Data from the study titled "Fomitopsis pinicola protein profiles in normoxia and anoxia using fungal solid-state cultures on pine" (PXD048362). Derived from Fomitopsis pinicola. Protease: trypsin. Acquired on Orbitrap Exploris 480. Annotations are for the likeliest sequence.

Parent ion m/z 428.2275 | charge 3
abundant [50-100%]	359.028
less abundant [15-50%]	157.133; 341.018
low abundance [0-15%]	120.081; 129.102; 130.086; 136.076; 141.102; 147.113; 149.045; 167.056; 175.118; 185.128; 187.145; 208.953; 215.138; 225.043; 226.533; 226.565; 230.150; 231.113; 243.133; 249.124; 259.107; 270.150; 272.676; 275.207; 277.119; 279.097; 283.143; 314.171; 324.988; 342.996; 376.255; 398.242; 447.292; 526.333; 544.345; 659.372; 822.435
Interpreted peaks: 147.113 y1 +K | 275.207 y2 +K | 376.255 y3 +T | 447.292 y4 +A | 544.345 y5 +P | 272.676 y5²⁺ | 659.372 y6 +D | 822.435 y7 +Y | 185.128 b2 +AL | 314.171 b3 +E | 129.102 y1-H2O | 130.086 y1-NH3 | 526.333 y5-H2O | 157.133 a2 | 398.242 int. PATK | 120.081 F immonium | 136.076 Y immonium
ID: ALEFYDPATKK (very strong, 99%)
Modifications: none
Elemental formula: C60H91N13O18
Precursor error: +0.1 ppm
Share of listed intensity explained: 30%
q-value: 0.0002
Stretches of unproven order: A1-L2